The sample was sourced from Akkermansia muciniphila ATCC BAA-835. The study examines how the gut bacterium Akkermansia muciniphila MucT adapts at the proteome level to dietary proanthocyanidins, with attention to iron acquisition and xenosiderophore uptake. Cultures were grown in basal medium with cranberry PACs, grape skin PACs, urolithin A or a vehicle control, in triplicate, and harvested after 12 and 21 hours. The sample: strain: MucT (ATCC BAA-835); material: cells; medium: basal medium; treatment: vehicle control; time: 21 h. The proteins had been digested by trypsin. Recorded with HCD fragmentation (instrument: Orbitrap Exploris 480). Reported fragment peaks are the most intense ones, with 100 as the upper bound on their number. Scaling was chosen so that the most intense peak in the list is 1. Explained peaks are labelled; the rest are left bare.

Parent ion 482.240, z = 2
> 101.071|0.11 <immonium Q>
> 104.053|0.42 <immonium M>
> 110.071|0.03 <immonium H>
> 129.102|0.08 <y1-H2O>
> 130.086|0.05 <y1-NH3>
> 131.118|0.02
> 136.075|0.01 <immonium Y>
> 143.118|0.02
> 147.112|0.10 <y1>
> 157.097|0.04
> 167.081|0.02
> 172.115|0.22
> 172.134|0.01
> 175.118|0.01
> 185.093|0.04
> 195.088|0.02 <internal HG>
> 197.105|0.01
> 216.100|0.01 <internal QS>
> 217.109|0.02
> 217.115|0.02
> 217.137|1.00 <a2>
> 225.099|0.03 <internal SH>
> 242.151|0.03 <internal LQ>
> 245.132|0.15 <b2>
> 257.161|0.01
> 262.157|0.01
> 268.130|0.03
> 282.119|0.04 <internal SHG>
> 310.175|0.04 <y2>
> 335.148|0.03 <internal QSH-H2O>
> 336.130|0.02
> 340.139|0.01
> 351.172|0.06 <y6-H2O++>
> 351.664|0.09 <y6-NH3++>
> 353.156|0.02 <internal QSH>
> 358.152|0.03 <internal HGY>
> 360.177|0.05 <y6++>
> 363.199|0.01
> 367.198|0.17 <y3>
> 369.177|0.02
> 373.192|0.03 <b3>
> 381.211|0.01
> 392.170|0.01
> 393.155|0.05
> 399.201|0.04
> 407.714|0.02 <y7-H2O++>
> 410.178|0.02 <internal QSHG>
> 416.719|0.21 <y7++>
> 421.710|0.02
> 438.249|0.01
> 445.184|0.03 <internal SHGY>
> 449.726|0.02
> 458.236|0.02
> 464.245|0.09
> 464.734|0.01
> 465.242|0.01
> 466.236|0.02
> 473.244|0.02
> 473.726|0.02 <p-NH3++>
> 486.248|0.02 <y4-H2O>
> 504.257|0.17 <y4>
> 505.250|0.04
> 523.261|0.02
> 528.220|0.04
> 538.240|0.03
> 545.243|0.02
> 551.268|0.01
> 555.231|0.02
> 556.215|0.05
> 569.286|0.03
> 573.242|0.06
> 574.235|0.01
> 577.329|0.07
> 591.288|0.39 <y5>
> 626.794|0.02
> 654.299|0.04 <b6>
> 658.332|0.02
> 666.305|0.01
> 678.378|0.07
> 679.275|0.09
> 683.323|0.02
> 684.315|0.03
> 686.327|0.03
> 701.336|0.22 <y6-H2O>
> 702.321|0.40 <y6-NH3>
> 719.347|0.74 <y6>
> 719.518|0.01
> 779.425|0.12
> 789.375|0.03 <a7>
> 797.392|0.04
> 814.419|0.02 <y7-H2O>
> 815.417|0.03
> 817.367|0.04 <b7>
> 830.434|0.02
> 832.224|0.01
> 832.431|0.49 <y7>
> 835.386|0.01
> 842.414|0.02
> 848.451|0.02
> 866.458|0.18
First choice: MLQSHGYK
Confidence in the match: firm, 99%
Modified residues: none; Calculated monoisotopic mass: 962.4644 Da; Intensity explained: 73%; Cleavages seen: 7 of 7; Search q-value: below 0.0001; Source protein: Sulfatase (Amuc_0121, B2ULS2); Protein's organism: Akkermansia muciniphila; Neutral mass: 962.465 Da; Order not fixed by the main ion series: none